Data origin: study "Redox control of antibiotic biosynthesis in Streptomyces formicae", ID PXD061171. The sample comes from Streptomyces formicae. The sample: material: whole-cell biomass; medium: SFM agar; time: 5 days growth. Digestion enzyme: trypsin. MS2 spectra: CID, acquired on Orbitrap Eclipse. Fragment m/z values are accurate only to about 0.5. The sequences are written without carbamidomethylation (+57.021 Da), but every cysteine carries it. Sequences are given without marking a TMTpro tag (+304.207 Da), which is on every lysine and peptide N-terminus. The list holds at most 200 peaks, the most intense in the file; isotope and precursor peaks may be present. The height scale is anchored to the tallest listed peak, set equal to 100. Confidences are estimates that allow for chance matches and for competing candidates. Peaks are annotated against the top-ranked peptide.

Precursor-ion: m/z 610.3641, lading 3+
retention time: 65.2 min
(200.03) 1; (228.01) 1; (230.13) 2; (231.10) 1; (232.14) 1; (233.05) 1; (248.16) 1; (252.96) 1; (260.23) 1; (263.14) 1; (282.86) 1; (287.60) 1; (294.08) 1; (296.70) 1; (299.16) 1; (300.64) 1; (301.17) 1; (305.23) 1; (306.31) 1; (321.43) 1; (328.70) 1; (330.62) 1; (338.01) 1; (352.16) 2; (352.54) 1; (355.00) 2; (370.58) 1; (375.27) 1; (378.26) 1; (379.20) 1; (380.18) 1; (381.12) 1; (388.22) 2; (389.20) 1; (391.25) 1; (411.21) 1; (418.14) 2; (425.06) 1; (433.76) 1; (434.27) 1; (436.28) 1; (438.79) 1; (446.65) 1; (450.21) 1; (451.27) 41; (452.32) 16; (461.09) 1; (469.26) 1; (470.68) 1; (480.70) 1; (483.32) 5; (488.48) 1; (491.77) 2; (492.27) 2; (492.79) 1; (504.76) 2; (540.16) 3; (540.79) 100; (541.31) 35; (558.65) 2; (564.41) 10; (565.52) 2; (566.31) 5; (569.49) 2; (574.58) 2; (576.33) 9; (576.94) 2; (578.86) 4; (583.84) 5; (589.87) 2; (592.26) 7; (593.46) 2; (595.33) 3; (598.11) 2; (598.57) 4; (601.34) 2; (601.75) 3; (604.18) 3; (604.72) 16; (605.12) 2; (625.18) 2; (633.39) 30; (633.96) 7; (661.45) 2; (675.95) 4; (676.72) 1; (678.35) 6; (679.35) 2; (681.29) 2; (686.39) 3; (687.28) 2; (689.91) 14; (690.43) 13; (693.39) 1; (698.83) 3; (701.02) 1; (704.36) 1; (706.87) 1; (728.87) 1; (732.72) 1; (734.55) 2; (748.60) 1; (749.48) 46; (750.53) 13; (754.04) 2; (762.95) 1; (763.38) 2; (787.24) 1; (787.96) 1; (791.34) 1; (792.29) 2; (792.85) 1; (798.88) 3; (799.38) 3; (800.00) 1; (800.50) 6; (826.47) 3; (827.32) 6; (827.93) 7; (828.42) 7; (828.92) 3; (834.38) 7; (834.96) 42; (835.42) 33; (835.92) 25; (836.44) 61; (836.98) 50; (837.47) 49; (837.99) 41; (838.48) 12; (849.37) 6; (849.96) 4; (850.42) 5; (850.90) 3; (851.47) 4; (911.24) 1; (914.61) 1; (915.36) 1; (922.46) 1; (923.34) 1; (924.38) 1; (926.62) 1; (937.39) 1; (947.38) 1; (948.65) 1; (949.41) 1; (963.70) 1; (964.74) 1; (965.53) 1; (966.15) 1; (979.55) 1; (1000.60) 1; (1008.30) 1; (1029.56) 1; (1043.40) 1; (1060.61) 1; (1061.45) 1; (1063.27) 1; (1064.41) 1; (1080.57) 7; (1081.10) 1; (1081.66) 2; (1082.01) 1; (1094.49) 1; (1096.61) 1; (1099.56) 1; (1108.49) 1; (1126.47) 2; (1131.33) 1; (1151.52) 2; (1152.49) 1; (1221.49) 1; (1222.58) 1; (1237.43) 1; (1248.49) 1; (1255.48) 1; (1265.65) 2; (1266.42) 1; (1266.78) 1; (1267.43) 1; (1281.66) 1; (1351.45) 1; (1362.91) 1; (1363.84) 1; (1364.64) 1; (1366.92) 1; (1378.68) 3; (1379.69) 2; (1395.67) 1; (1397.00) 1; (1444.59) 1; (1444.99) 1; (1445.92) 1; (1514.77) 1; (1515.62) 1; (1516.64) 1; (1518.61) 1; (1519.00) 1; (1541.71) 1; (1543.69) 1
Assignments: 540.79 = b6^2+ | 749.48 = y4 | 451.27 = y1 | 633.39 = b8^2+ | 452.32 = y1 isotope | 604.72 = prec-18^3+ | 689.91 = b9^2+ | 750.53 = y4 isotope | 564.41 = y2 | 576.33 = b7^2+ | 1080.57 = b6 | 678.35 = y3 | 483.32 = b5^2+ | 686.39 = b3-17 | 1378.68 = b9 | 1265.65 = b8 | 565.52 = y2 isotope | 574.58 = b2 | 679.35 = y3 isotope | 1379.69 = b9 isotope | 687.28 = b3-17 isotope
Top hit: IREYVDANIK (confidence 65%) or IREYVDANLK (confidence 30%)
The I/L forms fit the peaks equally well.